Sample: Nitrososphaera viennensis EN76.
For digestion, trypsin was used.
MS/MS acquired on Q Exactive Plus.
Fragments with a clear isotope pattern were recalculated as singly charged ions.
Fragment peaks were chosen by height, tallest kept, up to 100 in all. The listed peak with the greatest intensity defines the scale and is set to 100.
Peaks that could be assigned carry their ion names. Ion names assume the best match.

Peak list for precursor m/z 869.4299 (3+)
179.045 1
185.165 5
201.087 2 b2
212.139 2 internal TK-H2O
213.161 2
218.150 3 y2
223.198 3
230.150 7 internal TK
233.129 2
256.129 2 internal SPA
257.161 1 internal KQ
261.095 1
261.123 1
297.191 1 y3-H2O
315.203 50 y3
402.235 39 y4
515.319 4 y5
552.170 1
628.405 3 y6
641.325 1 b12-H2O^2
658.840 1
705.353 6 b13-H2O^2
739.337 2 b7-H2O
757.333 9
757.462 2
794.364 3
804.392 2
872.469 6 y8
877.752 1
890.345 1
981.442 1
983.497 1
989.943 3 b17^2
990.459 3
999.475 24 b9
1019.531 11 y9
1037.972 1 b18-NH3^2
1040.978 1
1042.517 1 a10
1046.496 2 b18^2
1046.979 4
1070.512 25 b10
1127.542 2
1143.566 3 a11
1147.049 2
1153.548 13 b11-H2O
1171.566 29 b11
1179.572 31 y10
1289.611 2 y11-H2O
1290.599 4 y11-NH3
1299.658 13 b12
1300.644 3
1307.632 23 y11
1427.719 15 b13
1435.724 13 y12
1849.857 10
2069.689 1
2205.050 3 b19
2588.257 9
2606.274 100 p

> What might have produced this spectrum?
  EAVERGDLEATKQC[Carbamidomethyl]FDELISPAK 99%

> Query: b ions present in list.
b2, b9, b10, b11, b12, b13, b17, b18 and b19.

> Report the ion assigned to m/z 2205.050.
You are looking at b19 at m/z 2205.050, which corresponds to the first 19 residues (EAVERGDLEATKQCFDELI), charge 1+.

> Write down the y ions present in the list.
y2, y3, y4, y5, y6, y8, y9, y10, y11 and y12.